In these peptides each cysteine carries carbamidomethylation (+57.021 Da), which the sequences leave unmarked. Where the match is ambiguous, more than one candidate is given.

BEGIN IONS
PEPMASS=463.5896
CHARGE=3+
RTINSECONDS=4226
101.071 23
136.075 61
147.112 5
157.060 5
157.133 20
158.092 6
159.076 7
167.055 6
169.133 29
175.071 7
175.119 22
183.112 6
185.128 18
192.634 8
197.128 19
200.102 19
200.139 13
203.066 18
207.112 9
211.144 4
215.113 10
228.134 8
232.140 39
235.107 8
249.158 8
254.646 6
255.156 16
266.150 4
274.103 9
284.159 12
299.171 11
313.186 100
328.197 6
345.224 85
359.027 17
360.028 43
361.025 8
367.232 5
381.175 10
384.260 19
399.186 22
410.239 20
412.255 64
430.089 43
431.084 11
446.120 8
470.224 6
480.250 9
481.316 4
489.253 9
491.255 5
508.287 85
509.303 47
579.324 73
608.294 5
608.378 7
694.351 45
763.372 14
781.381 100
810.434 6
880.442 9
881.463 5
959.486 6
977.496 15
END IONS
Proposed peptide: IAQVPVSDAYLGR (near certain, 99%)
PTMs: none
Precursor error: +0.7 ppm
Share of listed intensity explained: 82%
Protein: ATP synthase subunit alpha, chloroplastic (atpA, A0A2Z6DT34)
Protein positions: 95-107
Precursor neutral mass: 1387.747 Da
Residues whose order the peaks leave open: I1-A2
Ions assigned:
101.07 → imm(Q)
136.08 → imm(Y)
157.13 → a2
158.09 → y1-NH3
169.13 → internal VP-CO
175.07 → internal SD-CO
175.12 → y1
185.13 → b2
197.13 → internal VP
200.10 → internal AQ
200.14 → internal QV-CO
203.07 → internal SD
207.11 → internal AY-CO
215.11 → y2-NH3
228.13 → internal QV
232.14 → y2
235.11 → internal AY
254.65 → y4 2+
266.15 → internal PVS-H2O
274.10 → internal SDA
284.16 → internal PVS
299.17 → internal AQV
313.19 → b3
328.20 → y3-NH3
345.22 → y3
384.26 → a4
399.19 → internal PVSD
412.26 → b4
470.22 → internal PVSDA
480.25 → y9-H2O 2+
489.25 → y9 2+
491.26 → y4-NH3
508.29 → y4
509.30 → b5
579.32 → y5
608.38 → b6
694.35 → y6
763.37 → y7-H2O
781.38 → y7
810.43 → b8
880.44 → y8
881.46 → b9
959.49 → y9-H2O
977.50 → y9

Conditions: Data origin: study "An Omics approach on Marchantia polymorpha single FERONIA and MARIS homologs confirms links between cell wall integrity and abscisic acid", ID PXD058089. The sample was sourced from Marchantia polymorpha. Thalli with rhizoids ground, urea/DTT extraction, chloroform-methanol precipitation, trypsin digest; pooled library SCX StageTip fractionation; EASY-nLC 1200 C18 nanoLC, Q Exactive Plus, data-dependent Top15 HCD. Recorded for this sample: run type: fraction series; material: thallus with rhizoids; pooled conditions: Tak-1, Tak-2, Mpfer-1, Mpmri-1; extract: strong cation exchange fractionation; fraction: SCX fraction 5. enzyme=trypsin. The measurements used Q Exactive Plus as the mass spectrometer and HCD for fragmentation.